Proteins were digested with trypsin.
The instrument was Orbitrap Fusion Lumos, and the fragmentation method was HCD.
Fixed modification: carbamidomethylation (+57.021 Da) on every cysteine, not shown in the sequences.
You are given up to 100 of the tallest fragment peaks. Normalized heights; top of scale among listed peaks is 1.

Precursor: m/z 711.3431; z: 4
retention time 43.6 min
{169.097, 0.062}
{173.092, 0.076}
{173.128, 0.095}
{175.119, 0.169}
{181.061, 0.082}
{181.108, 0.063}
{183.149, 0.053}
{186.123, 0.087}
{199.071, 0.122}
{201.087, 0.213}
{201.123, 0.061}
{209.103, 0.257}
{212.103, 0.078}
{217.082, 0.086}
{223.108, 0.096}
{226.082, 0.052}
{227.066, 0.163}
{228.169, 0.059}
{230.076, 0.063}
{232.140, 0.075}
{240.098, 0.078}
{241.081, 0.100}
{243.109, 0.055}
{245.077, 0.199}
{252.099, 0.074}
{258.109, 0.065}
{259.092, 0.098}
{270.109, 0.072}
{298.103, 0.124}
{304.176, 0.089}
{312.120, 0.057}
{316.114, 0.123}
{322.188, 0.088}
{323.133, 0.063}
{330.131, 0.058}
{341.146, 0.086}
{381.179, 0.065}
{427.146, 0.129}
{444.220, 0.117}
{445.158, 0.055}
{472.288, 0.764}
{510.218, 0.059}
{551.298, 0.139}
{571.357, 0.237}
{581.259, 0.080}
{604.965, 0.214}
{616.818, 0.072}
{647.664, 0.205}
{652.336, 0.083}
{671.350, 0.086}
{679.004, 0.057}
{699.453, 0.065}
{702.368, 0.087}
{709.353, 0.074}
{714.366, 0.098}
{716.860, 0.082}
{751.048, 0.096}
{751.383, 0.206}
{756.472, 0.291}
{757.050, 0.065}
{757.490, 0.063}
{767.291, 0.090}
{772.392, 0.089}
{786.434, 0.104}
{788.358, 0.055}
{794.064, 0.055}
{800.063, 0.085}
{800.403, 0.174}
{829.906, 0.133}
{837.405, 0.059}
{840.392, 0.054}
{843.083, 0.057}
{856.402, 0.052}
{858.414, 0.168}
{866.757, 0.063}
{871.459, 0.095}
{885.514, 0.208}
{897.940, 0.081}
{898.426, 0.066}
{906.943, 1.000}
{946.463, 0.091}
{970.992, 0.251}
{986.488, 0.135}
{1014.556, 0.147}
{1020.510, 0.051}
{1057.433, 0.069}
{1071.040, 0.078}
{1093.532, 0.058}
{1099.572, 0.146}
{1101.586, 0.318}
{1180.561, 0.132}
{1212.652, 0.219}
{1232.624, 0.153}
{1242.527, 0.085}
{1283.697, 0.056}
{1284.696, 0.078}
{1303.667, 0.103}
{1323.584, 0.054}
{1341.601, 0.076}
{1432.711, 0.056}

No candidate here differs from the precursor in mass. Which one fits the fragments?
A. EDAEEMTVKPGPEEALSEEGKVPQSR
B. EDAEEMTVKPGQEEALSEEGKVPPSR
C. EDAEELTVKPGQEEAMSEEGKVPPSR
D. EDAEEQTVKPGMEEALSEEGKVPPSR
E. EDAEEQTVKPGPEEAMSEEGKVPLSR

Choose E, EDAEEQTVKPGPEEAMSEEGKVPLSR. Compare the matched b and y ions: 8 for A, 8 for B, 9 for C, 17 for D and 30 for E.

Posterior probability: 99%
Annotation: y1 175.119; y4 472.288; y5 571.357; y6 699.453; y7 756.472; y8 885.514; y9 1014.556; y10 1101.586; y10²⁺ 551.298; y11 1232.624; y11²⁺ 616.818; y12 1303.667; y12²⁺ 652.336; y13 1432.711; y13²⁺ 716.860; y15²⁺ 829.906; y16²⁺ 858.414; y17²⁺ 906.943; y17³⁺ 604.965; y18²⁺ 970.992; y18³⁺ 647.664; y20²⁺ 1071.040; y20³⁺ 714.366; y21³⁺ 757.050; y22³⁺ 800.063; y23³⁺ 843.083; y24³⁺ 866.757; b2 245.077; b3 316.114; b4 445.158; y17-H2O²⁺ 897.940; y17-NH3²⁺ 898.426; b2-H2O 227.066; b3-H2O 298.103; b4-H2O 427.146; a2 217.082; int AE-CO 173.092; int TV-CO 173.128; int GK 186.123; int AE 201.087; int TV 201.123; int VK 228.169; int EQ-H2O 240.098; int EE-H2O 241.081; int EQ 258.109; int EE 259.092; int AEE-H2O 312.120; int AEE 330.131; int PGPE 381.179; int PGPEE 510.218; int PGPEEA 581.259; y22³⁺+i 800.403
Another precursor seems to contribute: NQSFCPTVNLDK, 2+, precursor 711.84. Ions: b2 243.109; y7 786.434; y8 946.463; y9 1093.532; y10 1180.561